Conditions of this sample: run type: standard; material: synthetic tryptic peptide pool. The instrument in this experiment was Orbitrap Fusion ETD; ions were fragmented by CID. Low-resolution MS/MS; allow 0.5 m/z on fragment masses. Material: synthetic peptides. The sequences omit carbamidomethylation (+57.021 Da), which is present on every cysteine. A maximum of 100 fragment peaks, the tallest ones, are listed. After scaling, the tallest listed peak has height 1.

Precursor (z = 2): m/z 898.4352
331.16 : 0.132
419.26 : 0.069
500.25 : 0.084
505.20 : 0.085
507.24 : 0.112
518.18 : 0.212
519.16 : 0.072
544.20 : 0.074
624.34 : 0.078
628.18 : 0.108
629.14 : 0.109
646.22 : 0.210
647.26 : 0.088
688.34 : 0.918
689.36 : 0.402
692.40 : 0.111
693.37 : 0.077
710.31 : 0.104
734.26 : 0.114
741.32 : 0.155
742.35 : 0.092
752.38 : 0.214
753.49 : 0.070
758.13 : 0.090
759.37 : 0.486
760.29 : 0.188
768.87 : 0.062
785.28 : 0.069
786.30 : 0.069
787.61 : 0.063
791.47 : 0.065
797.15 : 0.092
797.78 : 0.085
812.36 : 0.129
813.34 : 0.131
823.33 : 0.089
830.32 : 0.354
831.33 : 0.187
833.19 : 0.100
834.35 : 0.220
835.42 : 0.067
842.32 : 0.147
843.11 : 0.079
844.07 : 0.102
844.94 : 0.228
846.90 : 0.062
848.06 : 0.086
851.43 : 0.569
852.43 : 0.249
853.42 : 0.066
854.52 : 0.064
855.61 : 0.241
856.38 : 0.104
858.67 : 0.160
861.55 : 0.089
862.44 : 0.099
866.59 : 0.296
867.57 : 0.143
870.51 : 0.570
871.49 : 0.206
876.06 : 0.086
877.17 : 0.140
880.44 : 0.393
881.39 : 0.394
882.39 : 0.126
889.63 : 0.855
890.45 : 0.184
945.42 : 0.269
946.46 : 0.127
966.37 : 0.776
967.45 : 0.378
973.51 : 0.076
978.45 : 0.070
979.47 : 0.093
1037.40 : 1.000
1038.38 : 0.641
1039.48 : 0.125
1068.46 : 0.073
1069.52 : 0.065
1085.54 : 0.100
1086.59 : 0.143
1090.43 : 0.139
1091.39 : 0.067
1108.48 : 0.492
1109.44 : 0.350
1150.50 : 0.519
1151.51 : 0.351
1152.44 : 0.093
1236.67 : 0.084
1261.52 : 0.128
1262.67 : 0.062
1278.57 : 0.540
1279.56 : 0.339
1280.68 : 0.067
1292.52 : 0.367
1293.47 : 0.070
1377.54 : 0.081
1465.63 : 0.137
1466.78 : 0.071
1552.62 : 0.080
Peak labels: 331.16: y3, 688.34: y6, 851.43: y7, 966.37: y8, 1037.40: y9, 1150.50: y10, 1278.57: y11, 1377.54: y12, 419.26: b4, 518.18: b5, 646.22: b6, 759.37: b7, 830.32: b8, 945.42: b9, 1108.48: b10, 1465.63: b13, 1552.62: b14, 834.35: y7-NH3, 500.25: b5-H2O, 628.18: b6-H2O, 629.14: b6-NH3, 741.32: b7-H2O, 812.36: b8-H2O, 813.34: b8-NH3, 1090.43: b10-H2O, 889.63: parent-H2O++, 647.26: b6 13C, 689.36: y6 13C, 760.29: b7 13C, 831.33: b8 13C, 835.42: y7-NH3 13C, 852.43: y7 13C, 946.46: b9 13C, 967.45: y8 13C, 1038.38: y9 13C, 1109.44: b10 13C, 1151.51: y10 13C, 1279.56: y11 13C, 1466.78: b13 13C
What it could be:
- MATDVQLADYPLM[+15.9949]SPK [high]
Bonds covered: 9 of 15 | Precursor neutral mass: 1794.856 Da | Residues whose order the peaks leave open: M1-D4, P11-M13, P15-K16